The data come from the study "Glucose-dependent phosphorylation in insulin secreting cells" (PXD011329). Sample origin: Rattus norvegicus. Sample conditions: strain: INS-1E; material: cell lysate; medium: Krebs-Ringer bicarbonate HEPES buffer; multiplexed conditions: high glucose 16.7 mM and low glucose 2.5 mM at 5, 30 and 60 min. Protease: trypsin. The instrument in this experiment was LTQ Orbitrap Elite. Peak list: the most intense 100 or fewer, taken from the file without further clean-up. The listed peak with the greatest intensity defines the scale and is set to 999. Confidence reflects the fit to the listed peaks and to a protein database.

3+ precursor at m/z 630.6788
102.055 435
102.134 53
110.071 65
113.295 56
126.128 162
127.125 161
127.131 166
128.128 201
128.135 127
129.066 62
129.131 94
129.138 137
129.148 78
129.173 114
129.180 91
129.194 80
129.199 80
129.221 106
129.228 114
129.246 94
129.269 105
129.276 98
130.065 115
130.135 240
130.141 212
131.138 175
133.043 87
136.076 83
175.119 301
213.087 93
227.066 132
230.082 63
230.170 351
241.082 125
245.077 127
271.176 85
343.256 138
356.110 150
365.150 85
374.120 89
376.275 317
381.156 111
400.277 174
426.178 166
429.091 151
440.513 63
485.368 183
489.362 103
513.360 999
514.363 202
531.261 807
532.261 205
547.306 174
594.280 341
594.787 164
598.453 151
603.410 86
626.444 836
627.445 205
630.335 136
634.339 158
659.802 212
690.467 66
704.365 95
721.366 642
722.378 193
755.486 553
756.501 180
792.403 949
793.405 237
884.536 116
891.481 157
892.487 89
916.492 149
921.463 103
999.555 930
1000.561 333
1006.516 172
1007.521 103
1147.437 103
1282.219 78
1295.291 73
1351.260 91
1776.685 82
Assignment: (tmt)-LGLIEEDVASSC(cam)VLR
Chance of being right: 99%
Modifications: a TMT 6/10/11-plex tag on the N-terminus and carbamidomethylation on C12; Elemental formula: C78[13C]4H141N20[15N]O27S; Intensity explained: 65%; Cleavages seen: 12 of 14; Protein match: Serine/arginine repetitive matrix 2 (Srrm2, A0A8I6A2Y2); Protein positions: 1135-1149; Protein's organism: Rattus norvegicus; Neutral mass: 1889.015 Da; Order taken from the database: C12-L14
Peak assignments: 102.06 is imm. E, 126.13 is reporter, 127.13 is reporter, 127.13 is reporter, 128.13 is reporter, 128.14 is reporter, 129.13 is reporter, 129.14 is reporter, 130.14 is reporter, 130.14 is reporter, 131.14 is reporter, 133.04 is imm. C(cam), 175.12 is y_1, 227.07 is internal ED-H2O, 230.17 is tag ion, 245.08 is internal ED, 271.18 is y_2-NH3, 343.26 is b_1, 356.11 is internal EED-H2O, 374.12 is internal EED, 400.28 is b_2, 485.37 is a_3, 513.36 is b_3, 514.36 is b_3 isotope, 547.31 is y_4, 598.45 is a_4, 626.44 is b_4, 627.45 is b_4 isotope, 634.34 is y_5, 721.37 is y_6, 755.49 is b_5, 792.40 is y_7, 793.41 is y_7 isotope, 884.54 is b_6, 891.48 is y_8, 892.49 is y_8 isotope, 999.56 is b_7, 1000.56 is b_7 isotope, 1006.52 is y_9, 1007.52 is y_9 isotope